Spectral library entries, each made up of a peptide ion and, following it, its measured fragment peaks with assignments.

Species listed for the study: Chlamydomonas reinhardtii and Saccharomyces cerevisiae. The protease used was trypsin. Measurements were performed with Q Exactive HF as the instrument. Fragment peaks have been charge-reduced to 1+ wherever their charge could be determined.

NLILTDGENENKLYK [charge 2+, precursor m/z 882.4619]
129.102 23 y1-H2O
130.087 11 y1-NH3
134.993 9
136.076 12 imm(Y)
147.113 22 y1
155.118 5
175.119 12
178.053 18
183.113 7
185.129 5
185.165 7
199.181 25 LI-CO internal
200.140 81 a2
201.124 5
210.026 19
213.160 5
215.139 6 LT internal
217.082 5 TD internal
227.176 16 LI internal
228.134 94 b2
243.143 5 NK internal
244.093 5 EN internal
305.181 4
310.175 18 y2
313.223 9 a3
322.154 6
330.111 6
341.218 100 b3
423.259 7 y3
454.301 5 b4
485.278 6
651.813 8
665.396 5 y5
749.364 9
776.402 7
843.532 20
855.377 5
864.389 13
865.373 8
908.477 14 y7
977.468 5
1001.456 13
1037.507 6
1057.586 10
1057.600 10
1063.475 6
1091.514 8
1094.546 34 y9
1096.537 6
1097.512 5
1102.482 5
1114.540 12
1164.524 6
1209.570 31 y10
1277.596 9
1284.582 6
1293.601 7 y11-NH3
1302.613 18
1310.619 75 y11
1405.696 20 y12-H2O
1423.703 70 y12
1425.722 10
1536.785 22 y13
1700.844 5
Chance of being right: 0.99

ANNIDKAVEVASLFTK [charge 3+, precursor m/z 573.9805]
118.998 13
120.081 83 imm(F)
129.102 77 y1-H2O
130.087 15 y1-NH3
136.076 21
141.066 21
143.118 17 AV-CO internal
147.113 34 y1
157.097 13
158.092 10 a2
169.061 25 b2-NH3
171.112 12 AV internal
173.129 15 SL-CO internal
175.119 42
183.114 14 SL-H2O internal
183.149 29
185.165 16
186.088 43 b2
187.144 19
199.180 19
200.139 25 KA internal
201.123 34 SL internal
211.144 15
213.158 10
215.138 11
226.119 14
228.135 16 NI internal
229.116 15 ID internal
244.128 17 DK internal
248.161 38 y2
254.147 10
281.110 13
288.202 16
300.128 21 b3
348.187 11
351.161 10
395.228 44 y3
413.204 12
416.228 20
428.243 11
508.315 15 y4
543.271 15
557.247 29
595.345 56 y5
596.336 22
639.308 10 b6-NH3
666.382 100 y6
692.369 22
710.357 14
727.373 28 b7
765.453 32 y7
766.440 13
807.395 65
826.431 20
876.465 14
894.493 60 y8
920.469 48
938.436 9
955.485 14 b9
956.470 13
993.560 22 y9
1017.527 30
1064.602 19 y10
1148.549 45
Chance of being right: 0.99